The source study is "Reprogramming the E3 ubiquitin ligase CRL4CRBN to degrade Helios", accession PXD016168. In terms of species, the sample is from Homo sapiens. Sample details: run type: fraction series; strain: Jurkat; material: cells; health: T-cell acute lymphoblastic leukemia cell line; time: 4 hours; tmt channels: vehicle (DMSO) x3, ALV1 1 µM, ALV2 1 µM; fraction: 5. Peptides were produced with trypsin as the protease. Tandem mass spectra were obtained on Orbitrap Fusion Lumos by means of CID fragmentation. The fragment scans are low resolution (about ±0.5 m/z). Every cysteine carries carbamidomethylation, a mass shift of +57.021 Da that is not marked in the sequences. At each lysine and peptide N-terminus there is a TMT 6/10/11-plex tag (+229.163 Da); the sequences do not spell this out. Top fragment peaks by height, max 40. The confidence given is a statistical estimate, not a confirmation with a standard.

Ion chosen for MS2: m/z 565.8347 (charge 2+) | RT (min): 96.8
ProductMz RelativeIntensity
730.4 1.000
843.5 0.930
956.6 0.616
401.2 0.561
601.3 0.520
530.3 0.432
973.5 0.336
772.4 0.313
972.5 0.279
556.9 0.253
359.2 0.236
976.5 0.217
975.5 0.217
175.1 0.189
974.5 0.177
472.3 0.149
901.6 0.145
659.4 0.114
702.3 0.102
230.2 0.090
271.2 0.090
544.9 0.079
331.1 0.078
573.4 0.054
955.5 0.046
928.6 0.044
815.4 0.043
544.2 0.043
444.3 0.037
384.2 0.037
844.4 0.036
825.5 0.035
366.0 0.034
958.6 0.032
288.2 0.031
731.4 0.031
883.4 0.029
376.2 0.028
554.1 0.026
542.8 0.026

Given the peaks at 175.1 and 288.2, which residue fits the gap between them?
The interval measures 113.1 and matches leucine or isoleucine (L/I), residue mass 113.1.

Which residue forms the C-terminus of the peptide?
Arginine (R).

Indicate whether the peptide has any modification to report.
The answer is no.

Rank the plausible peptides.
#1 EIEELLR (strong)
#2 ELEELLR (very weak)
I/L variants: identical fragment masses.

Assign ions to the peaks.
175.1 is y1, 288.2 is y2, 401.2 is y3, 530.3 is y4, 659.4 is y5, 772.4 is y6, 359.2 is b1, 472.3 is b2, 601.3 is b3, 730.4 is b4, 843.5 is b5, 956.6 is b6, 271.2 is y2-NH3, 384.2 is y3-NH3, 825.5 is b5-H2O, 331.1 is a1, 444.3 is a2, 573.4 is a3, 702.3 is a4, 815.4 is a5, 928.6 is a6, 556.9 is prec-H2O(2+), 731.4 is b4 iso1, 844.4 is b5 iso1

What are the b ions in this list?
b1, b2, b3, b4, b5 and b6.

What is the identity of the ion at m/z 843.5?
At m/z 843.5: b5, corresponding to the first 5 residues (EIEEL), charge 1+.